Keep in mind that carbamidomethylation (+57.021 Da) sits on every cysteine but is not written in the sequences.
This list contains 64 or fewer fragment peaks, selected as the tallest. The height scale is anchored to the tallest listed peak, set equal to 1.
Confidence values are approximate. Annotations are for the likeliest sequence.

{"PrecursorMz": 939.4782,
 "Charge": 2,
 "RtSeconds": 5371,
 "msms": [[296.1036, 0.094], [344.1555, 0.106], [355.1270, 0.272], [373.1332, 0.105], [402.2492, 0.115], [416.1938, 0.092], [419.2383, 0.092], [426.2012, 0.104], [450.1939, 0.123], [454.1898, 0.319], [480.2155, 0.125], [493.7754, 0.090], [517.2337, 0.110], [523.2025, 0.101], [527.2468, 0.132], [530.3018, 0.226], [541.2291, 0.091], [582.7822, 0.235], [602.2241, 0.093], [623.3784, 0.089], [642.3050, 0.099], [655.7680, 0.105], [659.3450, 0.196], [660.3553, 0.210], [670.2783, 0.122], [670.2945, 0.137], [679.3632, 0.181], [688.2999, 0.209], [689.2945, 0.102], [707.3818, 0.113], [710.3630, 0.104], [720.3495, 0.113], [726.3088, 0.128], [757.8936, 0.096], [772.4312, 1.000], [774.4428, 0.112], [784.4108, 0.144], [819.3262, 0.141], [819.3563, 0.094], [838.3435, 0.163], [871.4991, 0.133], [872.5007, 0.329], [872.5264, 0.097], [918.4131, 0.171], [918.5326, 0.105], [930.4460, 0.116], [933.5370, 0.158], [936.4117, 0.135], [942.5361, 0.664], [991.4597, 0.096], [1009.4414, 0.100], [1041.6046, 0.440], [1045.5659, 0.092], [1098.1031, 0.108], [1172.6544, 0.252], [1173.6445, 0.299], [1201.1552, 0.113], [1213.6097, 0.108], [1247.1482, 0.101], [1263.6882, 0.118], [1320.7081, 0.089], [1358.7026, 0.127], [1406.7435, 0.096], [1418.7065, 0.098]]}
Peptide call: no confident match
Measured neutral mass: 1876.942 Da

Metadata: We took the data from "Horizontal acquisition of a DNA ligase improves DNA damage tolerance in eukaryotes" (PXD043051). Source species: Adineta vaga. The peptides result from digestion with trypsin. Instrument of acquisition: timsTOF Pro.